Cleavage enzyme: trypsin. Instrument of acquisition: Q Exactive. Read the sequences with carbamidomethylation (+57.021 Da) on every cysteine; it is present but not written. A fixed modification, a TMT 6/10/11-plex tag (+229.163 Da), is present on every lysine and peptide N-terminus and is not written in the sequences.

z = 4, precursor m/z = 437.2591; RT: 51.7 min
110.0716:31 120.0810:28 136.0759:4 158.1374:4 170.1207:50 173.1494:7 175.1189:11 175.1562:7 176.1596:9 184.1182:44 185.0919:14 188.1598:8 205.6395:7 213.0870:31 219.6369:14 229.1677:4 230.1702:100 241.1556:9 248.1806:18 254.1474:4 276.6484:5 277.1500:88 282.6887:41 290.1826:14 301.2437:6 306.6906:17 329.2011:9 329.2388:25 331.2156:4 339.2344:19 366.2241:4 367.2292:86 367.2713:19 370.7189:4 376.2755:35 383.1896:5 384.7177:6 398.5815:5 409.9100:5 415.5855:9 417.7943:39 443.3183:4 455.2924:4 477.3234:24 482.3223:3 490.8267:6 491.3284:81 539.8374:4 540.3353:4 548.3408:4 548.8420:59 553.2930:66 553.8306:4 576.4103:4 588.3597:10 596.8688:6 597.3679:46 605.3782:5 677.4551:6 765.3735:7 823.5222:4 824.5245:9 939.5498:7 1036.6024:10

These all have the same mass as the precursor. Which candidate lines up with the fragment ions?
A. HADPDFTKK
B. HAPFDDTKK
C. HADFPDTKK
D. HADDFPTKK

Answer A: HADPDFTKK.

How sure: secure, 99%
Annotated peaks: 230.17: intact tag | 277.15: b3(2+) | 367.23: b1 | 491.33: y4(2+) | 553.29: b3 | 548.84: y5(2+) | 597.37: y6(2+) | 184.12: b1(2+) | 417.79: y3(2+) | 376.28: y1 | 110.07: immonium H | 213.09: int DP | 120.08: immonium F | 367.27: y2(2+) | 339.23: a1 | 185.09: int DP-CO | 219.64: b2(2+) | 588.36: y6-H2O(2+) | 765.37: b5 | 383.19: b5(2+) | 398.58: y6(3+) | 540.34: y5-H2O(2+) 13C | 539.84: y5-H2O(2+) | 482.32: y4-H2O(2+)